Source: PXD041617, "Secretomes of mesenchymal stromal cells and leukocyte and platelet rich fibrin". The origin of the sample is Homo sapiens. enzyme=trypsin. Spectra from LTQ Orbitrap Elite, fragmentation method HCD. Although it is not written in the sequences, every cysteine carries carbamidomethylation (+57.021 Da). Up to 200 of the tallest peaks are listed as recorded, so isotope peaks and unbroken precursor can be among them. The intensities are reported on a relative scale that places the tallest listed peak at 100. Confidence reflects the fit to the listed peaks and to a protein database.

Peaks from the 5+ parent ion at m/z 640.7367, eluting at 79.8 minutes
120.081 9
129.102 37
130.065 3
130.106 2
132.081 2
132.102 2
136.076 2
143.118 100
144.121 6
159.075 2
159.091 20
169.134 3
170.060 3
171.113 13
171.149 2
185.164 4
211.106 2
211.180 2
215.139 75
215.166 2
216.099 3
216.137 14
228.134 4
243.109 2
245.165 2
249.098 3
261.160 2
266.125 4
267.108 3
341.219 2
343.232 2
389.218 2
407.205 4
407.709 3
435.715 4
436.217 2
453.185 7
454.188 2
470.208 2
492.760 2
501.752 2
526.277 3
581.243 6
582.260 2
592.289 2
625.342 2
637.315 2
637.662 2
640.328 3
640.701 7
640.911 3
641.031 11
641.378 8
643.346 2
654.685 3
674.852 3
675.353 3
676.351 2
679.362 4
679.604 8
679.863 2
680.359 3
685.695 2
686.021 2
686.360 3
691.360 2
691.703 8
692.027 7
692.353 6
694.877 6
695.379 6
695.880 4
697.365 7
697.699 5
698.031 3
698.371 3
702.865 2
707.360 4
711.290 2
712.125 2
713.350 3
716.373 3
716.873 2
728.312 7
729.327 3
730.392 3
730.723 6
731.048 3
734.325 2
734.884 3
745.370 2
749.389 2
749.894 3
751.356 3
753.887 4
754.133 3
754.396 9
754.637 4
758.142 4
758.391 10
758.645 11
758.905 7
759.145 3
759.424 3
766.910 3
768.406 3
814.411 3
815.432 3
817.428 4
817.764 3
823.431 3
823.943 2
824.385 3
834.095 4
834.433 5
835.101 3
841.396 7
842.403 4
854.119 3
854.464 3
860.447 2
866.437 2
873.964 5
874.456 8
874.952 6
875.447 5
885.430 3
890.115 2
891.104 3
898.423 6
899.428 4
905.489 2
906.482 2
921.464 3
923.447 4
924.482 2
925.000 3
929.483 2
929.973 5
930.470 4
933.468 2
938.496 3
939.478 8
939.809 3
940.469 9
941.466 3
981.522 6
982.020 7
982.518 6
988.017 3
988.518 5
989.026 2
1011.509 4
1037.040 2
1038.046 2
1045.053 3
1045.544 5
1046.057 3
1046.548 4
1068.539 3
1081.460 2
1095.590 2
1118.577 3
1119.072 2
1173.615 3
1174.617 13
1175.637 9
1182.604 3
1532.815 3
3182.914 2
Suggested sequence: GIWEHQFLVQNTTEKPFRINETTSKPV
How sure: 90%
PTMs: none; Formula: C145H223N39O43; Theoretical neutral mass: 3198.6462 Da; Precursor error: +0.3 ppm; Cleavages seen: 14 of 26; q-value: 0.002; Protein: Serpin B10 (SERPINB10, P48595); Organism: Homo sapiens; Cleavage: one end was not made by the enzyme; Order taken from the database: G1-I2, W3-E4, H5-Q6, T13-K15, P16-F17, I19-S24, P26-V27
Ion assignments:
| m/z | ion |
|---|---|
| 215.139 | y2 +PV |
| 343.232 | y3 +K |
| 988.518 | y9 |
| 694.877 | y12++ +PFR |
| 873.964 | y15++ +TEK |
| 924.482 | y16++ +T |
| 981.522 | y17++ +N |
| 654.685 | y17+++ |
| 1045.544 | y18++ +Q |
| 697.365 | y18+++ |
| 730.392 | y19+++ +V |
| 905.489 | y23+++ |
| 171.113 | b2 +GI |
| 751.356 | b6 |
| 898.423 | b7 +F |
| 1011.509 | b8 +L |
| 686.021 | b17+++ |
| 686.360 | y12-NH3++ |
| 1037.040 | y18-NH3++ |
| 734.325 | b6-NH3 |
| 1532.815 | b26-H2O++ |
| 143.118 | a2 |
| 216.099 | int. NT |
| 228.134 | int. VQ |
| 243.109 | int. QN |
| 249.098 | int. EH-H2O |
| 261.160 | int. FL |
| 266.125 | int. HQ |
| 267.108 | int. EH |
| 341.219 | int. LVQ |
| 389.218 | int. QFL |
| 453.185 | int. WEH |
| 526.277 | int. HQFL |
| 581.243 | int. WEHQ |
| 120.081 | immonium F |
| 159.091 | immonium W |
| 144.121 | a2 isotope |
| 454.188 | int. WEH isotope |
| 695.379 | y12++ isotope |
| 695.880 | y12++ 2nd isotope |
| 697.699 | y18+++ isotope |
| 698.031 | y18+++ 2nd isotope |
| 698.371 | y18+++ 3rd isotope |
| 730.723 | y19+++ isotope |
| 899.428 | b7 isotope |
| 982.020 | y17++ isotope |
| 982.518 | y17++ 2nd isotope |